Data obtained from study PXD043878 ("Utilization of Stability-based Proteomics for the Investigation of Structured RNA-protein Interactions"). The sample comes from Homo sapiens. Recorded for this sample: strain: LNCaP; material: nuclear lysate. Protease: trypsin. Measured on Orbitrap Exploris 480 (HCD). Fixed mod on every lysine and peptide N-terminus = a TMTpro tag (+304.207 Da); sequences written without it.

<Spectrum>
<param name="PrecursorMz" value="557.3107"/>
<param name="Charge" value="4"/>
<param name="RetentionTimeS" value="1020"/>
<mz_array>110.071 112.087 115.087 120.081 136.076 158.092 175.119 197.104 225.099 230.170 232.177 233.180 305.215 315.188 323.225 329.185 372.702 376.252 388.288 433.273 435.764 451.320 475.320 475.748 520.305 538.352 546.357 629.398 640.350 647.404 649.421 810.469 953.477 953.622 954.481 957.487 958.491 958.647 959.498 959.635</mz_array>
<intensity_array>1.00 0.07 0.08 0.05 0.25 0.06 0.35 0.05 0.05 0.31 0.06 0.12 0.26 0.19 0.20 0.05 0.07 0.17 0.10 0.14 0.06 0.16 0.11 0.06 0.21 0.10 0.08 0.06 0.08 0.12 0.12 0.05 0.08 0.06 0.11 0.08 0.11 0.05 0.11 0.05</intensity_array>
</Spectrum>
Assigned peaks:
451.320: y1 +K
640.350: y8²⁺
376.252: b1 +A
475.320: b2 +V
546.357: b3 +A
647.404: b4 +T
810.469: b5 +Y
629.398: b4-H2O
110.071: Imm-H
112.087: Imm-R-NH3
136.076: Imm-Y
305.215: intact tag
Top hit: AVATYHANTEREQK (0.99)
Calculated monoisotopic mass: 2225.2050 Da | Precursor mass error: +3.9 ppm | Matched intensity: 44% | Organism: Homo sapiens | Order not fixed by the main ion series: A7-Q13